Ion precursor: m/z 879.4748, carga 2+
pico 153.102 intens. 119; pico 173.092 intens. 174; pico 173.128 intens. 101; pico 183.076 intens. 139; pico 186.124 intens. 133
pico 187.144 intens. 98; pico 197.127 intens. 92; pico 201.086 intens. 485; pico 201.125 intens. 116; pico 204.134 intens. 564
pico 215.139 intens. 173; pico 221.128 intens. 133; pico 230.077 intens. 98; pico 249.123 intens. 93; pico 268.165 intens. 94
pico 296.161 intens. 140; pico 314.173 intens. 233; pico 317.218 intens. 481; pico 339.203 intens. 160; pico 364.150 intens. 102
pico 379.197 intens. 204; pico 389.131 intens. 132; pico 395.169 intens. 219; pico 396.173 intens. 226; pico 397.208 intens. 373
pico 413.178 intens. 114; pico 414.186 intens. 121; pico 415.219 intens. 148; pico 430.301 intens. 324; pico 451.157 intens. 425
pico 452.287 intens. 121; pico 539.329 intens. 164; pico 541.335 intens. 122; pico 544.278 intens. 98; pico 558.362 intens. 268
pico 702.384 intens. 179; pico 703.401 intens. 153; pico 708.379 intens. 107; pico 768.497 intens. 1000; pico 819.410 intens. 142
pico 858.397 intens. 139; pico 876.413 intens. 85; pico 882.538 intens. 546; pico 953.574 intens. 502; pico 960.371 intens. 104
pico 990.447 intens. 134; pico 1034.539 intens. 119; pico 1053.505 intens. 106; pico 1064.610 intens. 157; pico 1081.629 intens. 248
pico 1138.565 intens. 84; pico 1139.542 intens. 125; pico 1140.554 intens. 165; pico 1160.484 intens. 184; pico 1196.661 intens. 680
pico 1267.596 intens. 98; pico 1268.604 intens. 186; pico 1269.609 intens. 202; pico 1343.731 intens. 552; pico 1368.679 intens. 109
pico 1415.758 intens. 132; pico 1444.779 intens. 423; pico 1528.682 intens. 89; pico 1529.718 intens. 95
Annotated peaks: 768.497 [y7], 1196.661 [y11], 204.134 [y2], 1343.731 [y12], 882.538 [y8], 953.574 [y9], 201.086 [b2], 317.218 [y3], 1444.779 [y13], 397.208 [b4-H2O], 430.301 [y4], 558.362 [y5], 1081.629 [y10], 314.173 [b3], 173.092 [a2], 215.139 [int(LT)], 339.203 [int(PIQ)], 1064.610 [y10-NH3], 415.219 [b4], 296.161 [b3-H2O], 858.397 [b8-H2O], 183.076 [b2-H2O], 990.447 [b9], 221.128 [int(TF-CO)], 186.124 [y2-H2O], 541.335 [y5-NH3], 452.287 [int(PIQI)], 364.150 [int(TFD)], 187.144 [int(LT-CO)], 544.278 [b5-H2O], 249.123 [int(TF)], 197.127 [int(LT-H2O)], 876.413 [b8]
Interpretation: EALTFDQANPIQILGK
Assignment confidence: high
Calculated mass: 1756.9359 Da; Bonds covered: 12 of 15; From protein: Phospholipase A-2-activating protein (Plaa, G3HH63); Location: 539-554; Measured neutral mass: 1756.935 Da; Residues the ladder does not order: E1-A2, P10-I11, G15-K16

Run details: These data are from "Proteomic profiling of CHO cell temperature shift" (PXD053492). organism=Cricetulus griseus. Sample details: strain: CHO-K1 (monoclonal antibody producing); material: cells; medium: SFM-II; treatment: temperature shift to 31 °C. Digestion enzyme: trypsin. Fragmentation by HCD; spectra measured on Orbitrap Eclipse.